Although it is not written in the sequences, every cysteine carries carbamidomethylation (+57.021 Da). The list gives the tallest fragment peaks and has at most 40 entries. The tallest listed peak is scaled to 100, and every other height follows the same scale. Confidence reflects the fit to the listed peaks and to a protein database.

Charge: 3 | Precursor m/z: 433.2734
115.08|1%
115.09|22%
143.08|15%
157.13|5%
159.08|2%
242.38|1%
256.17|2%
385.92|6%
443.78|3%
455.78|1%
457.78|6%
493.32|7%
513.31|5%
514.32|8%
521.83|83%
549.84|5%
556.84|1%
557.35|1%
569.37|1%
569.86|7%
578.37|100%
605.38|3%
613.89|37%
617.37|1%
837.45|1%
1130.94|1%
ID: AALGVLRQSRVK
Confidence: 99%
PTMs: none | Theoretical neutral mass: 1296.7990 Da | Intensity explained: 90% | From protein: NADPH:adrenodoxin oxidoreductase, mitochondrial (FDXR, P22570) | Position in protein: 210-221 | Organism: Homo sapiens | Neutral mass: 1296.798 Da | Residues the ladder does not order: L6-R7, Q8-K12
Ion assignments: 578.37 y10^2 | 521.83 y9^2 | 613.89 y11^2 | 115.09 a2 | 143.08 b2 | 569.86 y10-17^2 | 493.32 y8^2 | 385.92 y10^3 | 513.31 y9-17^2 | 605.38 y11-17^2 | 443.78 y7^2 | 256.17 b3 | 569.37 y10-18^2 | 115.08 y2-17^2 | 617.37 y5

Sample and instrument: The specimen is from Homo sapiens. The proteins had been digested by trypsin. Precursor fragmentation: HCD.